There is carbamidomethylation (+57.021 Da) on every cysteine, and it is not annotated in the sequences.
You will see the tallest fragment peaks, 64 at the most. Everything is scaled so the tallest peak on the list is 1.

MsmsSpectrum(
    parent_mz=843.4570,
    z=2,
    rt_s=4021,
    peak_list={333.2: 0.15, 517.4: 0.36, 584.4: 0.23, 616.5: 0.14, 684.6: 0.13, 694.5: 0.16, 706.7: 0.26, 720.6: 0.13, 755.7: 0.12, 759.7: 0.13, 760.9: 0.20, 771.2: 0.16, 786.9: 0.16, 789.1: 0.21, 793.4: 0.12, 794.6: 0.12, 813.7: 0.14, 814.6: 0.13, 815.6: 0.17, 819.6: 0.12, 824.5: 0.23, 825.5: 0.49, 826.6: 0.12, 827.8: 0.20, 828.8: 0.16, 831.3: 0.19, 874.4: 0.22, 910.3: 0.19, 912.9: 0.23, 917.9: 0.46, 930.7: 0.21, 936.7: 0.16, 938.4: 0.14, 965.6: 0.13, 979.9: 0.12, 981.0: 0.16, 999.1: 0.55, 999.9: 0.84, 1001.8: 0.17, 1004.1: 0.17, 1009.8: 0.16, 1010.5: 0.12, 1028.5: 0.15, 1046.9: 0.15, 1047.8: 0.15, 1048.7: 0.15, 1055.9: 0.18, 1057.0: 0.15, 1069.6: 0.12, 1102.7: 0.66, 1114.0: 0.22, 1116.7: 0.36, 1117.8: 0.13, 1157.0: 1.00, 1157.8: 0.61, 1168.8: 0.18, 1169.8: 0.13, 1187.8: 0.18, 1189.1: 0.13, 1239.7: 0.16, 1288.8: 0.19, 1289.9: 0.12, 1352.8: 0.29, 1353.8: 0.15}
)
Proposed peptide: ALIVTADANEAVALSAR selected as M+1
Confidence in the match: 0.70
Lower-ranked matches: none found
Observed mass: 1684.899 Da (M+1 peak)
Peak identities: y3 (333.2); y5 (517.4); y6 (616.5); b7 (684.6); y14++ (694.5); b8 (755.7); y9 (930.7); y10 (1001.8); b11 (1069.6); y11 (1116.7); y11 iso1 (1117.8); b12 (1168.8); b12 iso1 (1169.8); y12 (1187.8); b13 (1239.7); y13 (1288.8); y13 iso1 (1289.9); b14 (1352.8); b14 iso1 (1353.8)

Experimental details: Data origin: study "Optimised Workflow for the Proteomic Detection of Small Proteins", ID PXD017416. The biological source of the sample is Bacillus subtilis subsp. subtilis str. 168. Conditions of this sample: strain: 168 trp+; material: cells (intracellular proteins); extract: Arg-C digest; method: LTQ Orbitrap Elite, CID. The technique used to fragment the peptides was CID. MS2 resolution: low (0.5 m/z tolerance).